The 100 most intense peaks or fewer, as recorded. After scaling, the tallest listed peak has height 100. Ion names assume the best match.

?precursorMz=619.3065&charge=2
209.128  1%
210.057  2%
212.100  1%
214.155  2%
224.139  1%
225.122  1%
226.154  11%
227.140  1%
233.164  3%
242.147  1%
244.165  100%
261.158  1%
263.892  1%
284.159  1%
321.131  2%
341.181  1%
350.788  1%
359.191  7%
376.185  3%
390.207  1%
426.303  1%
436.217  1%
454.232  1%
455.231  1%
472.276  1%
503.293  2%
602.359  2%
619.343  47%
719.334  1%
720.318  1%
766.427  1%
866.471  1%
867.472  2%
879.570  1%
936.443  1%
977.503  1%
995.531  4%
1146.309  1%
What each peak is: b2 +FL at 261.158, b3 +E at 390.207, b6++ +SHH at 376.185, a2 at 233.164
Candidates:
* FLESHHPQSR, fairly confident, 90%
Calculated mass: 1236.6000 Da | Precursor error: -1.2 ppm | Backbone bonds with an ion: 3 of 9 | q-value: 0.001 | Order taken from the database: F1-L2, S4-H6, P7-R10

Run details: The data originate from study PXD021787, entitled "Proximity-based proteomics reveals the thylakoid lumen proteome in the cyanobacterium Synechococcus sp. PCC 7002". Organisms in this study: Synechococcus sp. and Picosynechococcus sp. PCC 7002. APEX2 proximity labelling was used to map the thylakoid lumen proteome of the cyanobacterium Synechococcus sp. PCC 7002. Biotinylated proteins from cells expressing lumen-targeted PsbU-APEX2 were compared with those from cells expressing cytoplasmic GFP-APEX2 (two independent samples each) by label-free proteomics. Sample conditions: strain: PCC 7002; material: cells; medium: A+ medium, 37 °C, continuous light; treatment: biotin-phenol 2.5 mM 30 min then H2O2 10 mM 1 min (APEX2 labelling); extract: streptavidin enrichment of biotinylated proteins, on-bead trypsin digest. Proteins were cut into peptides with trypsin. Data were collected on Q Exactive HF-X. Fragment peaks have been charge-reduced to 1+ wherever their charge could be determined.